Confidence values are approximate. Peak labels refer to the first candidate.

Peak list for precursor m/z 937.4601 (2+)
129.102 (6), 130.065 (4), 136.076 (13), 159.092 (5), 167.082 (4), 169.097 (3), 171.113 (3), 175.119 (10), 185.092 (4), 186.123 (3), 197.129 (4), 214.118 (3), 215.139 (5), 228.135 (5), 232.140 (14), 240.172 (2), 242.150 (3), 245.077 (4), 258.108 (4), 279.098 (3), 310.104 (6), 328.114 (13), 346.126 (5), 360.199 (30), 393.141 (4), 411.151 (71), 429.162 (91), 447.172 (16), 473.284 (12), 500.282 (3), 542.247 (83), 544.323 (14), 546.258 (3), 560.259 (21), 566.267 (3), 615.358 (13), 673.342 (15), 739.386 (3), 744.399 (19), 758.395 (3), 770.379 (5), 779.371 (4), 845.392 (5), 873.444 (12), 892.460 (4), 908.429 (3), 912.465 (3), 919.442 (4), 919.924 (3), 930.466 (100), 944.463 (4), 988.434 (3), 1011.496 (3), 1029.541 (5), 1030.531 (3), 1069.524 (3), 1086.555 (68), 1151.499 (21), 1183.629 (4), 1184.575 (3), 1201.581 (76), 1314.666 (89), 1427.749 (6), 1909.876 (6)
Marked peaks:
175.119 → y1
232.140 → y2
360.199 → y3
473.284 → y4
544.323 → y5
615.358 → y6
744.399 → y7
873.444 → y8
930.466 → y9
1029.541 → y10
1086.555 → y11
1201.581 → y12
1314.666 → y13
1427.749 → y14
245.077 → b2
346.126 → b3
447.172 → b4
560.259 → b5
673.342 → b6
845.392 → b8
944.463 → b9
912.465 → y9-H2O
1069.524 → y11-NH3
328.114 → b3-H2O
429.162 → b4-H2O
542.247 → b5-H2O
197.129 → TI-H2O internal
214.118 → GVG internal
215.139 → TI internal
242.150 → IQ internal
1030.531 → y10 isotope
Best hit: [+27.9949]-DTTTIIDGVGEEAAIQGR
Conf.: tentative
Lower-ranked matches: DT[+27.9949]TTIIDGVGEEAAIQGR (tentative)
Same sequence; the site is what is uncertain.

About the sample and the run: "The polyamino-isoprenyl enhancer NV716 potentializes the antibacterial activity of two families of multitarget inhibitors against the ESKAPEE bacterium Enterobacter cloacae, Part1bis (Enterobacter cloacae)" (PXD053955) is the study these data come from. The sample analysed here came from Enterobacter cloacae. Sample details: strain: ATCC 23355; material: cell lysate; extract: streptavidin enrichment of click-labelled proteins. Enzyme used for proteolysis: trypsin. MS instrument: Q Exactive Plus. Fragment m/z values are singly charged equivalents where a charge could be assigned, and as recorded otherwise.